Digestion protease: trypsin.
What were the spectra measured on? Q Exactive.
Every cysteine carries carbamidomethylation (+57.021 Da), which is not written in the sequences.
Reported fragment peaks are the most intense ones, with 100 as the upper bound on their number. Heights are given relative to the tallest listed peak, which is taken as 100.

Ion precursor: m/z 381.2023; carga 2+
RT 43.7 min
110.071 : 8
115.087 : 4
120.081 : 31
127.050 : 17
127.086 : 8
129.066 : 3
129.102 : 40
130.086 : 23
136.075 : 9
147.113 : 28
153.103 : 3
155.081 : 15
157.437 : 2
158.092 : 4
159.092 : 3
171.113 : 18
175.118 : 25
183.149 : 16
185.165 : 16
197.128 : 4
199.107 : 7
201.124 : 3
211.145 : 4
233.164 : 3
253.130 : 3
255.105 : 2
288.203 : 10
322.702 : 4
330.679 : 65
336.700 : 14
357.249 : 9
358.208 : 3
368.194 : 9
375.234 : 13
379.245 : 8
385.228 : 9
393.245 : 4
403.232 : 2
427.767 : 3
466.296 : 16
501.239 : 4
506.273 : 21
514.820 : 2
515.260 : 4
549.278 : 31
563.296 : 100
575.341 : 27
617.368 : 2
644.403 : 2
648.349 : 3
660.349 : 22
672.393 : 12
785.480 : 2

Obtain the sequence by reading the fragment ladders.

The precursor at m/z 381.2023, charge 2+, has a neutral mass of 760.390 Da.

y ions, from the C-terminus, starting at water plus a proton (19.018):
y1 175.118: +156.100 = R
y2 288.203: +113.085 = L/I
y3 375.234: +87.031 = S
y4 506.273: +131.039 = M
y5 563.296: +57.023 = G
y6 660.349: +97.053 = P
Gap from the last y ion to MH+: 101.05 = T

TPGMSLR, calculated mass 760.390 Da, is the peptide that was matched. Telling L from I takes more than these masses.

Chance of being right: 99%
Explained peaks:
int. PG-28	127.086
int. PG	155.081
y1-17	158.092
a2	171.113
y1	175.118
b2	199.107
int. SL	201.124
y2	288.203
y6^2	330.679
y3-17	358.208
y3	375.234
y4	506.273
y5	563.296
y6	660.349